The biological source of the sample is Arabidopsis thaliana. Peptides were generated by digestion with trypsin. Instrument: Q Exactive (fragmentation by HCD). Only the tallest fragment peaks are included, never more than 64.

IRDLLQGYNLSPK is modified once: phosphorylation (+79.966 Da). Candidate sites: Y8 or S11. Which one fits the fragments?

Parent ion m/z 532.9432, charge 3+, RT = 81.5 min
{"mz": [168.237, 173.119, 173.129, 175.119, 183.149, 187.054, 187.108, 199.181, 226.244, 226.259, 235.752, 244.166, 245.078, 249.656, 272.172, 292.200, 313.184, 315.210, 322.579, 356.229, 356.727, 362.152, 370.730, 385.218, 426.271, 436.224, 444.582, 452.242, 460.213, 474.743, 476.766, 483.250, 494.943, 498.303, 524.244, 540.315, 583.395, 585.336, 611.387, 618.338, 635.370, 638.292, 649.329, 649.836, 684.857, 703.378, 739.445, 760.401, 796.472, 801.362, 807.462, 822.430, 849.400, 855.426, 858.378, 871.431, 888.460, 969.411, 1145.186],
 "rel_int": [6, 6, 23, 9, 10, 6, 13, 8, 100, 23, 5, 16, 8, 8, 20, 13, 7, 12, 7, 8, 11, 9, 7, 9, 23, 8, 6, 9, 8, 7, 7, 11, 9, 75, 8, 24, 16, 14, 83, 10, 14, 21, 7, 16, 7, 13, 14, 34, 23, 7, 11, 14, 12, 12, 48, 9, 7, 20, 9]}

Result: site S11, IRDLLQGYNLS(+79.97)PK. Checked against y4+ at 524.244 and y5+ at 638.292: S11 fits, no fit for Y8.

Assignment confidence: near certain
Peaks accounted for: {"y2+": 244.166, "b4++": 249.656, "y3-H3PO4+": 313.184, "b3+": 385.218, "y4-H3PO4+": 426.271, "b4+": 498.303, "y4+": 524.244, "y5-H3PO4+": 540.315, "a5+": 583.395, "b5+": 611.387, "y5+": 638.292, "y6-H3PO4+": 703.378, "b6+": 739.445, "y7-H3PO4+": 760.401, "b7+": 796.472, "y6+": 801.362, "y7+": 858.378, "y8-H3PO4+": 888.460, "y8-NH3+": 969.411}